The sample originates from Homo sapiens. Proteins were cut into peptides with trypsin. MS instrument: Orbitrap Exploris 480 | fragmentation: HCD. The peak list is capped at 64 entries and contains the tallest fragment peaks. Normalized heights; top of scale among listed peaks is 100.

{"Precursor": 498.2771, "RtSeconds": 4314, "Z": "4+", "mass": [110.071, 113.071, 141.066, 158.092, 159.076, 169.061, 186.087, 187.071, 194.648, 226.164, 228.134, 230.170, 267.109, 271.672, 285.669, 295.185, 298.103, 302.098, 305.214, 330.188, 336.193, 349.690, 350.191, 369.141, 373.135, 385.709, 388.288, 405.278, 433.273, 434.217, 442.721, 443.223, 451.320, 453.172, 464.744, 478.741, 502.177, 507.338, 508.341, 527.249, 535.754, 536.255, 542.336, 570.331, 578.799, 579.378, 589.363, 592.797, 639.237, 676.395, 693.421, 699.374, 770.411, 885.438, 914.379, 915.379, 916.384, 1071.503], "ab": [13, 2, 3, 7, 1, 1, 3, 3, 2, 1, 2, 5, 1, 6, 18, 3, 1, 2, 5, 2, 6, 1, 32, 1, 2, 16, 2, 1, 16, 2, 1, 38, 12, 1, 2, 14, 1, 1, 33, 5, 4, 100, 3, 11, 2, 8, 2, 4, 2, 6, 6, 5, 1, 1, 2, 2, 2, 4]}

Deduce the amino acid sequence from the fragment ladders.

The precursor has m/z 498.2771 and charge 4+, which gives a neutral mass of 1989.079 Da.

y ions read from the C-terminal end; the starting point is water plus a proton (19.018):
y1 451.320: +432.302 = K(+304.21)
y2 508.341: +57.021 = G
y3 579.378: +71.037 = A
y4 693.421: +114.043 = N
The whole peptide (MH+) lies 1296.67 above the last y ion, matching a stretch of undetermined residues

Start at 1.007 (a proton) and follow the b series from the N-terminus:
b1 433.273: +432.266 = Q with the terminal +304.21
b2 570.331: +137.058 = H
b3 699.374: +129.043 = E
b4 770.411: +71.037 = A
b5 885.438: +115.027 = D
b(n) 1071.503: +186.065 = possibly W, or A + D, or E + G (order not shown)

Between the cleavages of b 1071.503 and y 693.421, by the precursor mass: 226.17 = tentatively L/I + L/I

What the steps support is [TMTpro]-QHEAD[186.065][226.17]NAGK[TMTpro]; they leave the rest open.

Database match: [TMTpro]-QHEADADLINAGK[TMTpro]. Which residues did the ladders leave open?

186.065 Da is AD, whose residues add up to 186.064.
226.17 Da is LI, whose residues add up to 226.168.
Calculated mass 1989.078 Da; observed 1989.079 Da.

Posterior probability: 0.99
Assignments: 536.255 b7(2+) | 443.223 b5(2+) | 508.341 y2 | 350.191 b3(2+) | 285.669 b2(2+) | 433.273 b1 | 385.709 b4(2+) | 478.741 b6(2+) | 110.071 imm(H) | 451.320 y1 | 570.331 b2 | 579.378 y3 | 158.092 NA-CO internal | 693.421 y4 | 676.395 y4-NH3 | 305.214 tag ion | 527.249 b7-H2O(2+) | 699.374 b3 | 1071.503 b7 | 592.797 b8(2+) | 187.071 AD internal | 186.087 NA internal | 542.336 a2 | 373.135 ADAD internal | 434.217 b5-H2O(2+) | 228.134 IN internal | 302.098 DAD internal | 405.278 a1 | 885.438 b5 | 453.172 HEAD internal | 226.164 y1(2+) | 267.109 HE internal | 159.076 AD-CO internal | 770.411 b4